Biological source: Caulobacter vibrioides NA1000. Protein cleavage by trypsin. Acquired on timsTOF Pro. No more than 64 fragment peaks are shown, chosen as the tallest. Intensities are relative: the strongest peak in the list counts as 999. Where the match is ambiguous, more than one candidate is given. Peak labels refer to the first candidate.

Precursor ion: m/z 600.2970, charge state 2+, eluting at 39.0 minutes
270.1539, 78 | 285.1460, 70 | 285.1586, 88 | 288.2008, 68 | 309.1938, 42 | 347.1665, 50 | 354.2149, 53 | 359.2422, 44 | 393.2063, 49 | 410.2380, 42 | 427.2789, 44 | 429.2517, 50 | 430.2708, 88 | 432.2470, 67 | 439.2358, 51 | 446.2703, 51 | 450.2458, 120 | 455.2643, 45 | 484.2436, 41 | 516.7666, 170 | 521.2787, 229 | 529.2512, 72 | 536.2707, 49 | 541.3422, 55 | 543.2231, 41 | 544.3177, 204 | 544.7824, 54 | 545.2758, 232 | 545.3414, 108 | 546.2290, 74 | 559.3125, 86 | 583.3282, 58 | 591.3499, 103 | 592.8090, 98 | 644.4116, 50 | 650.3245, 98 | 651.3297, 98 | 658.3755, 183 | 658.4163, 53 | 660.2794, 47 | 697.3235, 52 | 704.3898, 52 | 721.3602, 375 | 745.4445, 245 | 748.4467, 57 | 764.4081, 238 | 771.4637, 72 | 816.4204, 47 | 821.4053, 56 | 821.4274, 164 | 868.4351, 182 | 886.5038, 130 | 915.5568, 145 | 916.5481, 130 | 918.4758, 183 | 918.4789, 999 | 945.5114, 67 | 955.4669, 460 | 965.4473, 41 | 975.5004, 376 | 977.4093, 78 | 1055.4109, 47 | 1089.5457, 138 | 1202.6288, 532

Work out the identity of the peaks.
450.2458 (y4), 521.2787 (y5), 650.3245 (y6), 721.3602 (y7), 868.4351 (y8), 955.4669 (y9)

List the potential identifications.
MLSFAEAGFRA
How sure: 99%
Further peaks fit a co-eluting peptide: NGLGISILSTPK [z=2] - 432.2470 (y4), 455.2643 (b5), 658.4163 (y6), 745.4445 (y7)